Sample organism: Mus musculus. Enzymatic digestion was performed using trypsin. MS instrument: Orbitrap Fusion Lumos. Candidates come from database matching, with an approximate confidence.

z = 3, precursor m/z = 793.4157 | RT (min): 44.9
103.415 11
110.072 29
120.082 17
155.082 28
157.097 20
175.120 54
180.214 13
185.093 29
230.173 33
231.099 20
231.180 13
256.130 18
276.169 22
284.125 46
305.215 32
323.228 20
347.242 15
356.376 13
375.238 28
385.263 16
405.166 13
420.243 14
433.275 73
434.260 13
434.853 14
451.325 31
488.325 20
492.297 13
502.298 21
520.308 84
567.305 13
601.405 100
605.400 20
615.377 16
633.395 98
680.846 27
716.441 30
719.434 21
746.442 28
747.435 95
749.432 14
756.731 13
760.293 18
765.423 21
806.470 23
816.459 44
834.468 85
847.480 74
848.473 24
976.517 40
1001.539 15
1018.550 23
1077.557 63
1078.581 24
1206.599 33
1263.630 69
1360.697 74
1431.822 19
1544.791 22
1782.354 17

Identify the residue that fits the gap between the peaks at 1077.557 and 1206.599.
They sit 129.042 apart, and that matches glutamate (E) (residue mass 129.043).

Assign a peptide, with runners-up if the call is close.
[TMTpro]-QSLNSPSPGETEMDLLVTR
Chance of being right: 99%

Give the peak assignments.
155.082 -> int PG, 157.097 -> int SP-CO, 175.120 -> y1, 185.093 -> int SP, 231.099 -> int ET, 276.169 -> y2, 284.125 -> int PGE, 305.215 -> tag ion, 375.238 -> y3, 433.275 -> b1, 488.325 -> y4, 502.298 -> b2-H2O, 520.308 -> b2, 601.405 -> y5, 605.400 -> a3, 615.377 -> b3-H2O, 633.395 -> b3, 680.846 -> y12(2+), 716.441 -> y6, 747.435 -> b4, 806.470 -> a5, 816.459 -> b5-H2O, 834.468 -> b5, 847.480 -> y7, 976.517 -> y8, 1001.539 -> b7-NH3, 1018.550 -> b7, 1077.557 -> y9, 1206.599 -> y10, 1263.630 -> y11, 1360.697 -> y12, 1544.791 -> y14

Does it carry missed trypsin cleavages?
The peptide contains none.